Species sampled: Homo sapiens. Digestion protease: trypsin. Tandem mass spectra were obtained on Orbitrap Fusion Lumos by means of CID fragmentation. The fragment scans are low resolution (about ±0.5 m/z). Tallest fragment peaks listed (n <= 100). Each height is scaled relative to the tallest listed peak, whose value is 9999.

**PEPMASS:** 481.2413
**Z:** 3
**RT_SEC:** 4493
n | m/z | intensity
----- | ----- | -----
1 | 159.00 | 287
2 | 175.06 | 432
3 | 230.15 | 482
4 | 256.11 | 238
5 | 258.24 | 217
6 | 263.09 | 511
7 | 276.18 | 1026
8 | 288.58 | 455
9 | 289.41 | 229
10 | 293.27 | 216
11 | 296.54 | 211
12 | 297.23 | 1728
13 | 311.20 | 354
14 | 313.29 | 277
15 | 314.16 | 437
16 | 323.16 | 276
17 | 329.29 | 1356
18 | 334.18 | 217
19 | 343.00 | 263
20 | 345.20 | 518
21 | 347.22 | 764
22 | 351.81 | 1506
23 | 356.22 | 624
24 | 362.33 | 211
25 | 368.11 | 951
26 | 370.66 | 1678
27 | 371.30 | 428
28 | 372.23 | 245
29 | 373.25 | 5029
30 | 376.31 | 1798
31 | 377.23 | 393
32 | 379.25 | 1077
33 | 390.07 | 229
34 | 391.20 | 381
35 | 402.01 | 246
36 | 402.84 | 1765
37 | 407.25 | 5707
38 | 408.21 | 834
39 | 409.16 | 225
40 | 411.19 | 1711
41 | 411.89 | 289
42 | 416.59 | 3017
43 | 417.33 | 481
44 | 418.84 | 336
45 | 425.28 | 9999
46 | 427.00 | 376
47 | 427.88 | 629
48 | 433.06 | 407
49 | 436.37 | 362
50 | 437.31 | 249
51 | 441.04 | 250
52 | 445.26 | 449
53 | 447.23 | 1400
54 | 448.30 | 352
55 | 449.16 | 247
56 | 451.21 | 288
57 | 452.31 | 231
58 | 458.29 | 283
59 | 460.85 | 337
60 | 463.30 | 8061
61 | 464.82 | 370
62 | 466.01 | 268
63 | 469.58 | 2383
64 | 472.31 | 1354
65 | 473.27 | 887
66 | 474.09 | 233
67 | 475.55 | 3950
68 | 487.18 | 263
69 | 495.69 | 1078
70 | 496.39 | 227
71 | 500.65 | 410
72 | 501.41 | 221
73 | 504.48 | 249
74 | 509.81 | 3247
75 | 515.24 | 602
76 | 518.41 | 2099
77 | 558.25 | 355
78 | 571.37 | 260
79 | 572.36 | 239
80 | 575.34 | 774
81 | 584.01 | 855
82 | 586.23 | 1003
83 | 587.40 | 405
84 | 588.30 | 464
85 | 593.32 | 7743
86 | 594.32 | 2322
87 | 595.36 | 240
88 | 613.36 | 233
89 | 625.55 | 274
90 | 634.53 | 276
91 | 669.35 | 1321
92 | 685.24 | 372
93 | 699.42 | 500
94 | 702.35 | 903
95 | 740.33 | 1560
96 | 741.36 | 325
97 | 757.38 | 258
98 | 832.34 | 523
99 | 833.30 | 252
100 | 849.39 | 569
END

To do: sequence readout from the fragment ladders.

Precursor (3+) at m/z 481.2413: neutral mass 1440.702 Da.

y ions, from the C-terminus, starting at water plus a proton (19.018):
y1 175.06: +156.04 = R
y2 276.18: +101.12 = T
y3 407.25: +131.07 = M
y4 593.32: +186.07 = W
y5 740.33: +147.01 = F
From the final y ion to the full peptide (MH+): 701.38 = an unassigned stretch

We read the b series from the N-terminus, starting from a proton (1.007):
b? 588.30: +587.29 = an unassigned stretch
b? 702.35: +114.05 = N
b? 849.39: +147.04 = F

Result: [gap 587.29]NFWMTR, incomplete where a mass is shown.

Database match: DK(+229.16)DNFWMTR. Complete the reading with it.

DK(+229.16)D accounts for the 587.29 gap (calc. 587.312).
Whole peptide: calculated 1440.702 Da, measured 1440.702.

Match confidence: very high, 99%
Ions assigned: 175.06 [y1 +R] | 276.18 [y2 +T] | 407.25 [y3 +M] | 593.32 [y4 +W] | 297.23 [y4²⁺] | 740.33 [y5 +F] | 370.66 [y5²⁺] | 588.30 [b3 +DK(+229.16)D] | 702.35 [b4 +N] | 351.81 [b4²⁺] | 849.39 [b5 +F] | 425.28 [b5²⁺] | 518.41 [b6²⁺ +W] | 584.01 [b7²⁺ +M] | 475.55 [precursor-H2O³⁺] | 408.21 [y3 isotope] | 594.32 [y4 isotope] | 741.36 [y5 isotope]